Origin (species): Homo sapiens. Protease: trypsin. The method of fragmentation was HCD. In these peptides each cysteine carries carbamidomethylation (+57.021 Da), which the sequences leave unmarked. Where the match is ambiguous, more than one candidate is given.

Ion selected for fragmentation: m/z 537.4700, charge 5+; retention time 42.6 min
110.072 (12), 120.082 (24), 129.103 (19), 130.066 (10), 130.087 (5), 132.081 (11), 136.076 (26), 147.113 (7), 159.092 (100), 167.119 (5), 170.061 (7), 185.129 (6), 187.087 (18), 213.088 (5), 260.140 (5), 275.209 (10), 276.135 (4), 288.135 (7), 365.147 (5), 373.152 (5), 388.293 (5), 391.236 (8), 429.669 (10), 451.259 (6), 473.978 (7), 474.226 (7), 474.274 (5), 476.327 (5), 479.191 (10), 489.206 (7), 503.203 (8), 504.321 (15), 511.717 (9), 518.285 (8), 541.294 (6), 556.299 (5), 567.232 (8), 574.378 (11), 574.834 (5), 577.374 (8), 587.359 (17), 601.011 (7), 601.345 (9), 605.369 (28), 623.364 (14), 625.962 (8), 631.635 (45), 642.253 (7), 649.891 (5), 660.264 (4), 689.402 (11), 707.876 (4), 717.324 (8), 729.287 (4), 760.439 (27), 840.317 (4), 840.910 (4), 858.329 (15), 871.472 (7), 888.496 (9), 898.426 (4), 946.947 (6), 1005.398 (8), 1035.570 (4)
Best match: KVYITWPDEHYSEFQADWLKK - firm
Precursor mass error: +0.7 ppm; Intensity explained: 67%; Bond coverage: 14 of 20; Neutral mass: 2682.314 Da
Annotated peaks:
* 110.072 = immonium H
* 120.082 = immonium F
* 129.103 = y1-H2O
* 130.087 = y1-NH3
* 136.076 = immonium Y
* 147.113 = y1
* 159.092 = immonium W
* 213.088 = PD internal
* 260.140 = TW-CO internal
* 275.209 = y2
* 276.135 = FQ internal
* 288.135 = TW internal
* 373.152 = ADW internal
* 388.293 = y3
* 391.236 = b3
* 476.327 = a4
* 479.191 = PDEH internal
* 504.321 = b4
* 518.285 = y8++
* 574.378 = y4
* 577.374 = a5
* 587.359 = b5-H2O
* 605.369 = b5
* 631.635 = y15+++
* 642.253 = PDEHY internal
* 689.402 = y5
* 729.287 = PDEHYS internal
* 760.439 = y6
* 840.910 = y13++
* 871.472 = b7-NH3
* 888.496 = b7
* 898.426 = b14++
* 946.947 = y15++
* 1035.570 = y8